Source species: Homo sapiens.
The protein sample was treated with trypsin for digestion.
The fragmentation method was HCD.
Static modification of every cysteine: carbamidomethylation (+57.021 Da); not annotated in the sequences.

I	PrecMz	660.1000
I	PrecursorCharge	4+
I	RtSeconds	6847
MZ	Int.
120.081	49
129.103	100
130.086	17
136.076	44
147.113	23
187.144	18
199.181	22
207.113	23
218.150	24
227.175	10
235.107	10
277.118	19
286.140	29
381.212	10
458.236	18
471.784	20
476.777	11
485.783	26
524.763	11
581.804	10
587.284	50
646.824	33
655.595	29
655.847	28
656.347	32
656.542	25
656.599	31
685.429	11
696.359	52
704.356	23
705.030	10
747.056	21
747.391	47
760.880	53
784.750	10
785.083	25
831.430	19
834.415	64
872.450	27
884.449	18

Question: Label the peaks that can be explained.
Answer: y(1)-H2O (129.103), y(14) 2+ (834.415), y(13) 2+ (760.880), y(12) 2+ (696.359), immonium F (120.081), y(19) 3+ 13C (747.391), immonium Y (136.076), y(11) 2+ (646.824), parent-H2O 4+ (655.595), b(3) (286.140), parent-NH3 4+ (655.847), b(9) 2+ (485.783), y(20) 3+ 13C (785.083), y(2) (218.150), y(18) 3+ (704.356), y(1) (147.113), int. YA-CO (207.113), int. II-CO (199.181), y(19) 3+ (747.056), int. FE (277.118), y(1)-NH3 (130.086), y(9) 2+ (524.763), b(9)-H2O 2+ (476.777), int. II (227.175), y(3) (381.212), int. YA (235.107), y(20) 3+ (784.750)

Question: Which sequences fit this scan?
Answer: N[+0.9840]GIIKTDKVFEVMLATDRSHYAK
Estimated confidence: 99%

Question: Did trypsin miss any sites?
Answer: 3 left uncut: after K5, K8 and R18.